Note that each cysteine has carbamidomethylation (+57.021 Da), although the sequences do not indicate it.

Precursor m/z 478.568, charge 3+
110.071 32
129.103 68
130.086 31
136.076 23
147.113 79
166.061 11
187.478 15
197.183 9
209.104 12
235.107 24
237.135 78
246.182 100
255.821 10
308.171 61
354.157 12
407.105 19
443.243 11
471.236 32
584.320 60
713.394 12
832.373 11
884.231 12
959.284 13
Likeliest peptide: VHAYLPTCMDVK
Conf.: near certain
Alternative assignments: none close
Modifications: only the fixed ones
Chemical formula: C63H100N16O18S2
Matched intensity: 87%
Organism: Nitrososphaera viennensis
Measured neutral mass: 1432.682 Da
Peak labels: 246.182 y_2, 147.113 y_1, 237.135 b_2, 129.103 y_1-H2O, 308.171 b_3, 584.320 b_5, 471.236 b_4, 110.071 imm(H), 130.086 y_1-NH3, 235.107 int AY, 136.076 imm(Y), 407.105 int CMD, 209.104 int HA, 832.373 y_7-H2O, 443.243 a_4

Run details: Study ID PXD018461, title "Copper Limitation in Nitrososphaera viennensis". Sample from Nitrososphaera viennensis EN76. The sample was digested using trypsin. The experiment used Q Exactive Plus as its mass spectrometer. Peaks come from MaxQuant's processed lists, in which most multiply charged fragments are given as 1+.